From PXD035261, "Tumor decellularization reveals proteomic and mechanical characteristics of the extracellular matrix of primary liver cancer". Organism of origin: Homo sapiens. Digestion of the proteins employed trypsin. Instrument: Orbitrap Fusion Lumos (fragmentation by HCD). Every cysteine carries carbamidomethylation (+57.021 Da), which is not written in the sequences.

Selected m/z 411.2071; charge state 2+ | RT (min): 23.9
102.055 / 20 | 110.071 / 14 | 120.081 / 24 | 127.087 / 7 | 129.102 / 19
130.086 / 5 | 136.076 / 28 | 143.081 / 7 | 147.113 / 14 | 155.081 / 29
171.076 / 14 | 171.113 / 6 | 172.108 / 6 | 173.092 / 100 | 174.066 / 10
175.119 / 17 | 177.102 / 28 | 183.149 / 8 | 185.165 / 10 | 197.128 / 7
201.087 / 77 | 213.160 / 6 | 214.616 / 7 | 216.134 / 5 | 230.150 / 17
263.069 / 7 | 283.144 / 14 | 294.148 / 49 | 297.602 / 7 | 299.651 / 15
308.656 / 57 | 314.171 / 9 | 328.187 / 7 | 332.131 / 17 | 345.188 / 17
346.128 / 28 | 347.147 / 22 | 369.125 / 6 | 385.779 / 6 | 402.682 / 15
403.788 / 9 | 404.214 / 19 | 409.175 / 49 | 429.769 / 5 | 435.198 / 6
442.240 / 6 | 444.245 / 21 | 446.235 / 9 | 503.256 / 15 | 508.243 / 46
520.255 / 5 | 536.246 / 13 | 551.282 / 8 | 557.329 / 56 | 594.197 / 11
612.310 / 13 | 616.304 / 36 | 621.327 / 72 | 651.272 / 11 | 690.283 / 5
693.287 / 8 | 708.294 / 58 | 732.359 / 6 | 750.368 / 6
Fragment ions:
ion	m/z
y1	147.11
y2	294.15
y3	409.18
y4	508.24
y5	621.33
y6	750.37
b2	201.09
b3	314.17
y1-18	129.10
y1-17	130.09
y2-64	230.15
y4-64	444.25
y5-64	557.33
y6-18	732.36
a2	173.09
int LVD	328.19
Call: AQ[+0.9840]LVDM[+15.9949]K
Estimated probability: 0.99
Modifications: deamidation on Q2 and oxidation on M6
Calculated monoisotopic mass: 820.4001 Da
Matched intensity: 44%
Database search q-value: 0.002
From protein: Fibrinogen alpha chain (FGA, P02671)
Protein's organism: Homo sapiens
Order not fixed by the main ion series: none